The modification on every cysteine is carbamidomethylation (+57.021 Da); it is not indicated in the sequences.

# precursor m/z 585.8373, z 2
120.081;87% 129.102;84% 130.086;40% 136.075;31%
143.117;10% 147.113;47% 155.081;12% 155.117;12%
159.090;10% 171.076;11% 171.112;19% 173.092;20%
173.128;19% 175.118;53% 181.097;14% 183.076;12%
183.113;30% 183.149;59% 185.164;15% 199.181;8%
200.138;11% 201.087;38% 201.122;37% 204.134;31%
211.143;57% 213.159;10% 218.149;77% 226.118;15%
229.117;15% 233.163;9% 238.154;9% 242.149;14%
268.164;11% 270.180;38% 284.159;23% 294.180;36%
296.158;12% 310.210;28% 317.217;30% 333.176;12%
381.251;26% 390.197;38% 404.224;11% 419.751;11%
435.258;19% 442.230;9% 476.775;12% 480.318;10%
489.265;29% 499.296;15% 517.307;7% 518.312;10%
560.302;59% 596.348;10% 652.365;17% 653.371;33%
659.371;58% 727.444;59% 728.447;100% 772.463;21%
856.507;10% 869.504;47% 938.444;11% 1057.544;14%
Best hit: LSTPLVAVGN[+0.9840]AK, secure
Chemical formula: C52H91N13O17; Monoisotopic mass: 1169.6656 Da; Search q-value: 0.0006; Protein match: CLIP-associating protein 2 (Clasp2, Q8BRT1); Species: Mus musculus; Observed mass: 1169.660 Da; Order not shown by the fragments: L1-S2, P4-L5
Assignments: 147.11 y1, 218.15 y2, 333.18 y3, 390.20 y4, 489.27 y5, 560.30 y6, 659.37 y7, 869.50 y9, 435.26 y9++, 201.12 b2, 129.10 y1-H2O, 130.09 y1-NH3, 200.14 y2-H2O, 476.78 y10-H2O++, 183.11 b2-H2O, 284.16 b3-H2O, 173.13 a2, 270.18 internal VAV, 310.21 internal PLV, 381.25 internal PLVA, 480.32 internal PLVAV

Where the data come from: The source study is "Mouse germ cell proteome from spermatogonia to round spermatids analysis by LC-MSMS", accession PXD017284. Species of origin: Mus musculus. Proteomic profiling of mouse male germ cells isolated at nine sub-stages of spermatogenesis, from spermatogonia through meiosis to round spermatids. Each sample's peptides were split into five high-pH fractions and each fraction was analysed three times. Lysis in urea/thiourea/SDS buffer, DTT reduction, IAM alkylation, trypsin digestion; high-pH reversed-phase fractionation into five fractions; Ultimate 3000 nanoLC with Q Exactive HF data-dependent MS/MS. Experimental condition: material: male germ cells; fraction: fraction 3. Digestion of the proteins employed trypsin. Instrument = Q Exactive HF; fragmentation = HCD.